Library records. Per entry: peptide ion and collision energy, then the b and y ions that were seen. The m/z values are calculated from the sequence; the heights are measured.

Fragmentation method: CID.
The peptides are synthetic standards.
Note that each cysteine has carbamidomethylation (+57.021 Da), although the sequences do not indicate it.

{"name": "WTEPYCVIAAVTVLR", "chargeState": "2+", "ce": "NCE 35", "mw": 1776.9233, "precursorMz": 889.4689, "mz_values": [288.134, 387.271, 417.177, 488.319, 587.388, 632.858, 658.425, 677.293, 681.384, 729.462, 796.429, 837.324, 842.546, 936.392, 941.614, 1049.476, 1101.645, 1120.513, 1191.550, 1264.708, 1290.619, 1361.761, 1391.666, 1490.735], "intensity_values": [0.050, 0.040, 0.060, 0.320, 0.190, 0.060, 0.260, 0.030, 0.480, 0.420, 0.020, 0.050, 0.460, 0.080, 0.200, 0.080, 0.160, 0.060, 0.050, 0.040, 0.090, 1.000, 0.010, 0.130], "assignment": ["b2", "y3", "b3", "y4", "y5", "y11(2+)", "y6", "b5", "y12(2+)", "y7", "y14(2+)", "b6", "y8", "b7", "y9", "b8", "y10", "b9", "b10", "y11", "b11", "y12", "b12", "b13"]}

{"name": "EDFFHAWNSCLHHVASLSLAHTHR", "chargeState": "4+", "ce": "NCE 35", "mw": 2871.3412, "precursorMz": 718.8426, "mz_values": [245.077, 274.484, 275.646, 311.164, 312.178, 341.189, 367.706, 374.158, 392.145, 397.891, 411.222, 413.226, 443.578, 467.198, 489.264, 511.281, 515.551, 526.959, 539.214, 546.799, 550.284, 561.237, 567.736, 580.302, 594.260, 596.333, 609.313, 617.939, 621.322, 646.950, 647.751, 664.863, 676.273, 684.644, 704.293, 713.655, 733.392, 734.406, 747.310, 751.350, 772.822, 775.029, 778.719, 789.934, 820.715, 821.438, 827.742, 841.352, 854.397, 869.950, 876.765, 890.886, 900.084, 913.466, 915.107, 926.405, 933.389, 934.522, 969.921, 970.487, 1021.554, 1026.463, 1047.432, 1063.527, 1069.979, 1092.591, 1099.045, 1126.521, 1134.464, 1162.039, 1167.575, 1191.659, 1328.718, 1407.579], "intensity_values": [0.041, 0.014, 0.110, 0.082, 0.096, 0.041, 0.068, 0.041, 0.082, 0.041, 0.082, 0.370, 0.151, 0.082, 0.192, 0.068, 0.082, 0.068, 0.068, 0.219, 0.740, 0.068, 0.041, 0.137, 0.055, 0.274, 0.151, 0.082, 0.712, 0.205, 0.356, 0.548, 0.425, 0.123, 0.274, 0.027, 0.726, 0.192, 0.192, 0.123, 0.260, 0.082, 1.000, 0.123, 0.164, 0.274, 0.329, 0.219, 0.192, 0.082, 0.192, 0.288, 0.301, 0.233, 0.082, 0.219, 0.151, 0.096, 0.123, 0.164, 0.082, 0.164, 0.082, 0.123, 0.164, 0.123, 0.068, 0.068, 0.014, 0.274, 0.027, 0.055, 0.014, 0.041], "assignment": ["b2", "y7(3+)", "y4(2+)", "y5(2+)", "y2", "y9(3+)", "y6(2+)", "b6(2+)", "b3", "y11(3+)", "y7(2+)", "y3", "y12(3+)", "b7(2+)", "y13(3+)", "y9(2+)", "b12(3+)", "y14(3+)", "b4", "y10(2+)", "y4", "b13(3+)", "b9(2+)", "y15(3+)", "b14(3+)", "y11(2+)", "y16(3+)", "b15(3+)", "y5", "b16(3+)", "b10(2+)", "y12(2+)", "b5", "b17(3+)", "b11(2+)", "b18(3+)", "y13(2+)", "y6", "b6", "b19(3+)", "b12(2+)", "b20(3+)", "y20(3+)", "y14(2+)", "b21(3+)", "y7", "y21(3+)", "b13(2+)", "b22(3+)", "y15(2+)", "y22(3+)", "b14(2+)", "b23(3+)", "y16(2+)", "y23(3+)", "b15(2+)", "b7", "y8", "b16(2+)", "y17(2+)", "y9", "b17(2+)", "b8", "y18(2+)", "b18(2+)", "y10", "y19(2+)", "b19(2+)", "b9", "b20(2+)", "y20(2+)", "y11", "y12", "b11"]}

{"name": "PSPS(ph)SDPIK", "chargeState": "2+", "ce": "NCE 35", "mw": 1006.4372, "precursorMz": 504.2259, "mz_values": [185.092, 357.250, 363.657, 412.184, 455.700, 472.277, 559.309, 651.202, 726.307, 823.360, 861.339], "intensity_values": [0.040, 0.100, 0.010, 0.070, 1.000, 0.110, 0.010, 0.060, 0.030, 0.060, 0.020], "assignment": ["b2", "y3", "y6(2+)", "y7(2+)", "y8(2+)", "y4", "y5", "b6", "y6", "y7", "b8"]}

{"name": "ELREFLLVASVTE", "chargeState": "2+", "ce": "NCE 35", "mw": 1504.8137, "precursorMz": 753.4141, "mz_values": [243.134, 249.108, 348.177, 399.235, 435.209, 451.261, 500.795, 506.246, 528.278, 536.313, 579.830, 605.314, 629.364, 632.351, 675.346, 679.888, 688.893, 718.398, 788.430, 831.482, 901.514, 978.551, 1000.583, 1071.620, 1107.593, 1158.652, 1257.720, 1358.768], "intensity_values": [0.022, 0.355, 0.056, 0.044, 0.144, 0.022, 0.067, 0.422, 0.056, 0.167, 0.122, 0.311, 0.156, 0.022, 0.167, 1.000, 0.078, 0.233, 0.156, 0.044, 0.456, 0.022, 0.956, 0.467, 0.011, 0.167, 0.611, 0.011], "assignment": ["b2", "y2", "y3", "b3", "y4", "b7(2+)", "b8(2+)", "y5", "b4", "b9(2+)", "b10(2+)", "y6", "b11(2+)", "y11(2+)", "b5", "b12(2+)", "y12(2+)", "y7", "b6", "y8", "b7", "y9", "b8", "b9", "y10", "b10", "b11", "b12"]}

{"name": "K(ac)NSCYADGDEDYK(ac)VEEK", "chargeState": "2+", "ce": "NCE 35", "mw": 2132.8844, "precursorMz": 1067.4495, "mz_values": [372.188, 405.198, 504.266, 532.218, 541.256, 598.770, 674.372, 695.282, 720.312, 766.319, 815.820, 837.435, 865.354, 881.346, 881.859, 925.375, 929.875, 938.367, 952.462, 982.397, 994.397, 1053.394, 1081.505, 1182.437, 1196.532, 1253.553, 1297.464, 1368.580, 1439.617, 1460.527, 1602.681, 1630.633, 1729.701, 1762.711, 1849.743, 1858.744], "intensity_values": [0.090, 0.260, 0.370, 0.100, 0.020, 0.020, 0.440, 0.120, 0.010, 0.160, 0.030, 0.410, 0.200, 0.530, 0.620, 0.040, 0.020, 0.020, 0.290, 0.030, 0.020, 0.170, 0.230, 0.030, 0.120, 1.000, 0.180, 0.610, 0.430, 0.090, 0.150, 0.050, 0.110, 0.040, 0.080, 0.030], "assignment": ["b3", "y3", "y4", "b4", "y8(2+)", "y9(2+)", "y5", "b5", "y12(2+)", "b6", "b13(2+)", "y6", "b14(2+)", "b7", "y14(2+)", "y15(2+)", "b15(2+)", "b8", "y7", "y16(2+)", "b16(2+)", "b9", "y8", "b10", "y9", "y10", "b11", "y11", "y12", "b12", "y13", "b13", "b14", "y14", "y15", "b15"]}